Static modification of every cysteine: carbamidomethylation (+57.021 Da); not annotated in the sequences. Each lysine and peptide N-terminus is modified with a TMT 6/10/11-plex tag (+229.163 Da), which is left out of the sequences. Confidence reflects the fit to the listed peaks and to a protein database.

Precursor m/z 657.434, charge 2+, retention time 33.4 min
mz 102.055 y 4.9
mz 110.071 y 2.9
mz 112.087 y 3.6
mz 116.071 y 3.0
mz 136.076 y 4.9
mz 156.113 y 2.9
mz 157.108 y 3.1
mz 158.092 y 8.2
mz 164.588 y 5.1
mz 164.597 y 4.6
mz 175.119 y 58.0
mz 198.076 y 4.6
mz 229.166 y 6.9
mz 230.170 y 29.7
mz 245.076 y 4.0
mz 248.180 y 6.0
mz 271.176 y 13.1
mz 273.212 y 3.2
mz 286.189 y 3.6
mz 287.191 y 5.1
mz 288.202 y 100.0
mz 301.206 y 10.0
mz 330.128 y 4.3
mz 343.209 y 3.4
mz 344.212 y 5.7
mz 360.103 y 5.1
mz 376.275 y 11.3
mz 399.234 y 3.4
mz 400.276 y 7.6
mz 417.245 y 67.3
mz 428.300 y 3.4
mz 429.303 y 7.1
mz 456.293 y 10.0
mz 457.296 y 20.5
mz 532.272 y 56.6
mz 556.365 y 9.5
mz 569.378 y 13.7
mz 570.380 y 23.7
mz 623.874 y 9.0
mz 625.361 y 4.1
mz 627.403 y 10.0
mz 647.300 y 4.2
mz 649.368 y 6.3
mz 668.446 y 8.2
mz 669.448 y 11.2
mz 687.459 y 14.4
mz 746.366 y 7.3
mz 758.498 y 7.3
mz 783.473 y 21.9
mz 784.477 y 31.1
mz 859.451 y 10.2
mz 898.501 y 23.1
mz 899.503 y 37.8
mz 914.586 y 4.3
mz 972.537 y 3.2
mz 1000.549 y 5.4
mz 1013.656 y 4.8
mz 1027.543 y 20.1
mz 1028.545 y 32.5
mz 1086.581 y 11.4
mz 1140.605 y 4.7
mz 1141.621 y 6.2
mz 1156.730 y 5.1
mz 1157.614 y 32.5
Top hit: AVGVAPTLK
How sure: 90%
Modified residues: only the fixed ones | Elemental formula: C55[13C]8H110N12[15N]2O15 | Calculated monoisotopic mass: 1312.8484 Da | Explained intensity: 17% | Cleavages seen: 6 of 8 | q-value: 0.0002 | Residues whose order the peaks leave open: P6-L8
Fragment matches:
* 230.17 = intact tag
* 457.30 = b3
* 687.46 = y4
* 376.28 = y1
* 669.45 = y4-H2O
* 627.40 = b5
* 301.21 = b1
* 556.37 = b4
* 400.28 = b2
* 758.50 = y5
* 429.30 = a3
* 1013.66 = y8
* 914.59 = y7
* 273.21 = a1
Looks chimeric with: GGIIVDDELR, 2+, precursor 658.38. Ions: y1 175.12, y2 288.20, b2 344.21, y3 417.25, y4 532.27, b4 570.38, y5 647.30, y6 746.37, b6 784.48, y7 859.45, b7 899.50, y8 972.54, b8 1028.55, b9 1141.62

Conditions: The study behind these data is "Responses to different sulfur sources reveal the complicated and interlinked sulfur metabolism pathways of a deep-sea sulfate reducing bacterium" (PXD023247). Sample from Oceanidesulfovibrio marinus. Recorded for this sample: run type: fraction series; strain: CS1; material: cells. Digestion was done with trypsin. Spectra were recorded on Q Exactive Plus using HCD fragmentation.